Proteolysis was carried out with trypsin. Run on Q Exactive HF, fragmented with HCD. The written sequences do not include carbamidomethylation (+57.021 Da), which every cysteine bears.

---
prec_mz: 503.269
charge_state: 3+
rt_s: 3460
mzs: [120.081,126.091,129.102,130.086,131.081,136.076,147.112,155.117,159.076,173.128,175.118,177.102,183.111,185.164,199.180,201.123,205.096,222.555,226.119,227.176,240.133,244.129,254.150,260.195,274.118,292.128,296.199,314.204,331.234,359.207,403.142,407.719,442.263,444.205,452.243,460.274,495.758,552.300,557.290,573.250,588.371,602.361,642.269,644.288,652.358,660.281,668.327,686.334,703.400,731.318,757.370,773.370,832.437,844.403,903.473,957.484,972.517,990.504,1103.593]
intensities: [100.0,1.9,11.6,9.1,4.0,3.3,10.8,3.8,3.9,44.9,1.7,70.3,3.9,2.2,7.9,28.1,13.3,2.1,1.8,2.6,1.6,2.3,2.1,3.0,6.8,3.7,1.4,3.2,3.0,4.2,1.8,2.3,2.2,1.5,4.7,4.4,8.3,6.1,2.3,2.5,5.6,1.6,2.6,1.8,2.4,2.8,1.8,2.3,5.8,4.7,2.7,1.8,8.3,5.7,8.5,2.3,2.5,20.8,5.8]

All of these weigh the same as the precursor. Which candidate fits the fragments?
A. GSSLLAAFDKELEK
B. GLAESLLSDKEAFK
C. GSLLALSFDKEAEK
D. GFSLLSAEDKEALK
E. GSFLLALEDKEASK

D, GFSLLSAEDKEALK. Totals of matched b and y ions: 2 for A, 2 for B, 2 for C, 16 for D and 6 for E.

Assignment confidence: 0.99
Assigned peaks:
imm. F 120.081
a2 177.102
SL-CO internal 173.128
SL internal 201.123
y9 990.504
b2 205.096
y1-H2O 129.102
y1 147.112
y1-NH3 130.086
y8 903.473
y7 832.437
y9 2+ 495.758
LL-CO internal 199.180
b3-H2O 274.118
y10 2+ 552.300
y10 1103.593
y6 703.400
y5 588.371
y8 2+ 452.243
y4 460.274
SA-CO internal 131.081
SL-H2O internal 183.111
SA internal 159.076
b3 292.128
y3-NH3 314.204
y2 260.195
y3 331.234
LL internal 227.176
y12 2+ 652.358
y7-H2O 2+ 407.719
DK internal 244.129
y4-H2O 442.263
SAED internal 403.142
AEDK internal 444.205